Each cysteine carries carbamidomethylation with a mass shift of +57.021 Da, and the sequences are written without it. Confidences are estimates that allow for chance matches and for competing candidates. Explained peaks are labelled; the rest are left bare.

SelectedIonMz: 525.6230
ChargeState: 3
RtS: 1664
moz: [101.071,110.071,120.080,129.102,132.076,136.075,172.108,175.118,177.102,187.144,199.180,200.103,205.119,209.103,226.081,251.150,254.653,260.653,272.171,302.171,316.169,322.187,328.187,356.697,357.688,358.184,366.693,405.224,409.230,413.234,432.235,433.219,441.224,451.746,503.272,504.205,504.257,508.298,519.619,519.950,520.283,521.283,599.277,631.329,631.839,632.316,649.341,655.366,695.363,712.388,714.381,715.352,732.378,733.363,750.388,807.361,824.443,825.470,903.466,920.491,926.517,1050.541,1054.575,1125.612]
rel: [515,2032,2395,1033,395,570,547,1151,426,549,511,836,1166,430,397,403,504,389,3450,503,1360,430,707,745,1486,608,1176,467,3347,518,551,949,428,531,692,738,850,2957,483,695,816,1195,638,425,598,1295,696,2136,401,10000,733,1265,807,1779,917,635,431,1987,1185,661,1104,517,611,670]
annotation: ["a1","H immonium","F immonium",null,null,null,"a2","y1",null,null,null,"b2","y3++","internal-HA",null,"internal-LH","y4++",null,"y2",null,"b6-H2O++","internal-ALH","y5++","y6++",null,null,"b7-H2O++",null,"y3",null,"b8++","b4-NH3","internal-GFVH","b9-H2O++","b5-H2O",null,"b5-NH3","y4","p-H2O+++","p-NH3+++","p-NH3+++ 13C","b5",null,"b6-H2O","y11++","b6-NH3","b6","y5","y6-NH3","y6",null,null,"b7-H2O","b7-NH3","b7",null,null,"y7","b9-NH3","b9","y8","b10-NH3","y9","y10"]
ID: QALHAQTLGFVHPR
Match confidence: 0.99
Lower-ranked matches: nothing close
Chemical formula: C71H111N23O18 | Theoretical neutral mass: 1573.8477 Da | Error: -0.4 ppm | Share of listed intensity explained: 82% | Cleavages seen: 12 of 13 | Neutral mass: 1573.847 Da | Order not fixed by the main ion series: Q1-A2

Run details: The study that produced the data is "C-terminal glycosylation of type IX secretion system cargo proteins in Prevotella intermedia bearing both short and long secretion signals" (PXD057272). Sample source (organism): Prevotella intermedia ATCC 25611 = DSM 20706. Conditions of this sample: strain: ATCC 25611; medium: brain-heart infusion and tryptic soy broth with hemin, vitamin K and cysteine; time: 24 h growth. Peptides were generated by digestion with trypsin. Acquisition was done on Orbitrap Fusion Lumos.